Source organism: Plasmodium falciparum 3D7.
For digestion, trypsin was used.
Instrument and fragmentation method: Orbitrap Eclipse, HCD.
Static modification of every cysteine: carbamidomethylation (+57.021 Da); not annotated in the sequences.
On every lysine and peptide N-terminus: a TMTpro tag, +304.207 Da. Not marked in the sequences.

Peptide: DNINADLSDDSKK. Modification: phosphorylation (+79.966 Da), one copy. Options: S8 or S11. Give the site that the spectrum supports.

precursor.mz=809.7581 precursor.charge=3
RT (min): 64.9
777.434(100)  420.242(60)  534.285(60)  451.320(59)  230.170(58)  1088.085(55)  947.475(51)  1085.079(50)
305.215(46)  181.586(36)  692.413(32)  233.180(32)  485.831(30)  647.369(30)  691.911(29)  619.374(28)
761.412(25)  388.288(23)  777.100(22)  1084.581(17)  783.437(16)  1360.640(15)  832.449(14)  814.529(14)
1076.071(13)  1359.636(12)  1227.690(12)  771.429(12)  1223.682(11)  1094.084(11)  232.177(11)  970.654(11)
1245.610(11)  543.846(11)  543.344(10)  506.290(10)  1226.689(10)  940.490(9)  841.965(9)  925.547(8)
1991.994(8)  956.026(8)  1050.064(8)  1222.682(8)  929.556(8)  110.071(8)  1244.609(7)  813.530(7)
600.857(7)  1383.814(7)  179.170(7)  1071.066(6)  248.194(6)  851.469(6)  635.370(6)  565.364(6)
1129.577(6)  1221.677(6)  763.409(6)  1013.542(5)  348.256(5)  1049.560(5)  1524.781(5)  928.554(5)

Putting the modification on S8 matches y3++ at 485.831, y4++ at 543.344 and y3 at 970.654; putting it on S11 does not. The site is S8, that is, DNINADLS(+79.97)DDSKK.

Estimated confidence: very high, 99%
Annotation:
y1: 451.320
y3: 970.654
y3++: 485.831
y4++: 543.344
y5++: 600.857
b1: 420.242
b2: 534.285
b3: 647.369
b4: 761.412
b5: 832.449
b6: 947.475
y6-H3PO4++: 635.370
y7-H3PO4++: 691.911
y10-H3PO4++: 841.965
b8-H3PO4: 1129.577
b9-H3PO4: 1244.609
b10-H3PO4: 1359.636
a2: 506.290
a3: 619.374
parent-H3PO4+++: 777.100
tag ion: 305.215
y4++ isotope: 543.846
y7-H3PO4++ isotope: 692.413
b9-H3PO4 isotope: 1245.610
b10-H3PO4 isotope: 1360.640